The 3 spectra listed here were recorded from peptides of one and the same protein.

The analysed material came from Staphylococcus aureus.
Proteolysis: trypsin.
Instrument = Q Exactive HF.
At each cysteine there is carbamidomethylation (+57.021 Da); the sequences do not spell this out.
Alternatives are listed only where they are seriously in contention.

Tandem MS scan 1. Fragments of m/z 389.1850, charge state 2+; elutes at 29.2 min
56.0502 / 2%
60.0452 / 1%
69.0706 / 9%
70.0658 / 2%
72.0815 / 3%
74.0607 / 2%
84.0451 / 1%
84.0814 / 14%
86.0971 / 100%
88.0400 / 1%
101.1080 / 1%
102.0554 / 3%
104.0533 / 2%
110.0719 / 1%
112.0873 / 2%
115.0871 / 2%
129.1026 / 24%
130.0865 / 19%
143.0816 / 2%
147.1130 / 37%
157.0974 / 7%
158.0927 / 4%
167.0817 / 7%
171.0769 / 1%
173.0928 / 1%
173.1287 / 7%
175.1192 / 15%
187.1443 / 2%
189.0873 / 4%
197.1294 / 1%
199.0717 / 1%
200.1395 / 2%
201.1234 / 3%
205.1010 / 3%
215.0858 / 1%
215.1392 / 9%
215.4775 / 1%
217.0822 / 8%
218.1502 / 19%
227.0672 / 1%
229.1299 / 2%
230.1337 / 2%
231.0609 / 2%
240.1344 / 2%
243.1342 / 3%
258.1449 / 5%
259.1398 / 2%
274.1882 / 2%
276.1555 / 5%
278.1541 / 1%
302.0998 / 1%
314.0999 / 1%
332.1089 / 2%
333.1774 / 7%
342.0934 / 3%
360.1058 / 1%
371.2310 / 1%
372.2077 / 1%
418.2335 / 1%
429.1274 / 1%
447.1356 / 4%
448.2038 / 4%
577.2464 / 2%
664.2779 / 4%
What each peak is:
| m/z | ion |
|---|---|
| 147.1130 | y1 +K |
| 218.1502 | y2 +A |
| 333.1774 | y3 +D |
| 448.2038 | y4 +D |
| 577.2464 | y5 +E |
| 664.2779 | y6 +S |
| 201.1234 | b2 +IS |
| 129.1026 | y1-18 |
| 130.0865 | y1-17 |
| 200.1395 | y2-18 |
| 173.1287 | a2 |
| 189.0873 | internal SE-28 |
| 199.0717 | internal SE-18 |
| 217.0822 | internal SE |
| 231.0609 | internal DD |
| 302.0998 | internal DDA |
| 314.0999 | internal SED-18 |
| 332.1089 | internal SED |
| 342.0934 | internal EDD-18 |
| 360.1058 | internal EDD |
| 447.1356 | internal SEDD |
| 60.0452 | immonium S |
| 84.0451 | immonium E-18 |
| 84.0814 | immonium K-17 |
| 86.0971 | immonium L/I |
| 88.0400 | immonium D |
| 101.1080 | immonium K |
| 102.0554 | immonium E |
Putative IDs:
1. ISEDDAK (0.99)

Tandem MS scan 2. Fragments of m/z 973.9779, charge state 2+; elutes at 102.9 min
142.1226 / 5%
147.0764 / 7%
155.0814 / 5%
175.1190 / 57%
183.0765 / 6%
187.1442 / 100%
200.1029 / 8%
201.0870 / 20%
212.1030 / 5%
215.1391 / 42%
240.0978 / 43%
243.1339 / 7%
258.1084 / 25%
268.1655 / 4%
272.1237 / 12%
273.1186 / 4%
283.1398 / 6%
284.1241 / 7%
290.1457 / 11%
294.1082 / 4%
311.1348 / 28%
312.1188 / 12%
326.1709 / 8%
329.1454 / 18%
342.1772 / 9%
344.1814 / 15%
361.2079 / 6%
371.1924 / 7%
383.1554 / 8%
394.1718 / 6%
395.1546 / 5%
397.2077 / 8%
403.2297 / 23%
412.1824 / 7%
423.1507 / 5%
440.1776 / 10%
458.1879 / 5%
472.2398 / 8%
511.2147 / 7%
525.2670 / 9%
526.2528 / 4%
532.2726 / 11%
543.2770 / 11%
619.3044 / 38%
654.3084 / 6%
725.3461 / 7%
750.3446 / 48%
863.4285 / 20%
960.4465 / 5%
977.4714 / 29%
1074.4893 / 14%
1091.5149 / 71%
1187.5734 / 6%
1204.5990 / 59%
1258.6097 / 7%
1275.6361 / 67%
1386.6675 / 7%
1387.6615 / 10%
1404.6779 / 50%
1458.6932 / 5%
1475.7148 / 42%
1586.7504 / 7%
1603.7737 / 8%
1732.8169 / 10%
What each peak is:
| m/z | ion |
|---|---|
| 175.1190 | y1 +R |
| 290.1457 | y2 +D |
| 403.2297 | y3 +L |
| 532.2726 | y4 +E |
| 619.3044 | y5 +S |
| 750.3446 | y6 +M |
| 863.4285 | y7 +I |
| 977.4714 | y8 +N |
| 1091.5149 | y9 +N |
| 1204.5990 | y10 +L |
| 1275.6361 | y11 +A |
| 1404.6779 | y12 +E |
| 1475.7148 | y13 +A |
| 1603.7737 | y14 +Q |
| 1732.8169 | y15 +E |
| 215.1391 | b2 +TI |
| 344.1814 | b3 +E |
| 472.2398 | b4 +Q |
| 543.2770 | b5 +A |
| 273.1186 | y2-17 |
| 960.4465 | y8-17 |
| 1074.4893 | y9-17 |
| 1187.5734 | y10-17 |
| 1258.6097 | y11-17 |
| 1386.6675 | y12-18 |
| 1387.6615 | y12-17 |
| 1458.6932 | y13-17 |
| 1586.7504 | y14-17 |
| 326.1709 | b3-18 |
| 525.2670 | b5-18 |
| 526.2528 | b5-17 |
| 654.3084 | b6-18 |
| 725.3461 | b7-18 |
| 187.1442 | a2 |
| 183.0765 | internal AE-18 |
| 200.1029 | internal QA |
| 201.0870 | internal AE |
| 240.0978 | internal EQ-18 |
| 243.1339 | internal IE |
| 258.1084 | internal EQ |
| 272.1237 | internal AEA |
| 311.1348 | internal EQA-18 |
| 329.1454 | internal EQA |
| 342.1772 | internal LNN |
| 371.1924 | internal IEQ |
| 458.1879 | internal EQAE |
Putative IDs:
1. TIEQAEALNNIMSELDR (0.99)

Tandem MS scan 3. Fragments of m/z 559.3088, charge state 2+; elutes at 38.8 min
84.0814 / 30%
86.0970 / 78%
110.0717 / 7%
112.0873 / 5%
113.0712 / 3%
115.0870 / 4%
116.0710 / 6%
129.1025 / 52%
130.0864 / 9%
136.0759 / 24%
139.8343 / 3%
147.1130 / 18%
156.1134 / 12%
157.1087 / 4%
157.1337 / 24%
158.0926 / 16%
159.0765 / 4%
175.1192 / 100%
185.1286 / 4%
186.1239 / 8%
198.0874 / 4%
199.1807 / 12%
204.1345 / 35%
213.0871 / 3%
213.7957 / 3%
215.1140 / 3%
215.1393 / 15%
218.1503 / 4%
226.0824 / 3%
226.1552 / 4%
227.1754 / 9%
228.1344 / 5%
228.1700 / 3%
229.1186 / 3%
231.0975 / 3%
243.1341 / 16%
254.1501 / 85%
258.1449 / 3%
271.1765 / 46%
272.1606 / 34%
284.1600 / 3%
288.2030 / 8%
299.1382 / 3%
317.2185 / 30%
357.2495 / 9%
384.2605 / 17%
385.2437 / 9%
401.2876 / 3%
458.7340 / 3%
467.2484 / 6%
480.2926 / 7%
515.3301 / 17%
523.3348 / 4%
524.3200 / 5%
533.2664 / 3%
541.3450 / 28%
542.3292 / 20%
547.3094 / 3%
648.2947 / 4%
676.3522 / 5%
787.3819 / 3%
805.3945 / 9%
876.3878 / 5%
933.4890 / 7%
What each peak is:
| m/z | ion |
|---|---|
| 147.1130 | y1 +K |
| 204.1345 | y2 +G |
| 317.2185 | y3 +L |
| 547.3094 | y5 +TE |
| 676.3522 | y6 +E |
| 805.3945 | y7 +E |
| 933.4890 | y8 +K |
| 467.2484 | y8^2 |
| 185.1286 | b2 +AI |
| 129.1025 | y1-18 |
| 130.0864 | y1-17 |
| 186.1239 | y2-18 |
| 787.3819 | y7-18 |
| 458.7340 | y8-17^2 |
| 157.1337 | a2 |
| 84.0814 | immonium K-17 |
| 86.0970 | immonium L/I |
Putative IDs:
1. AIKEETELGK (0.99)

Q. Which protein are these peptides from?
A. Adenylate kinase (adk, P65201).

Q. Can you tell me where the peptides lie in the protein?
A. AIKEETELGK (38-47), ISEDDAK (72-78), TIEQAEALNNIMSELDR (89-105).

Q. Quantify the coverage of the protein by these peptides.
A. Sequence coverage: 34/215 residues, 16%.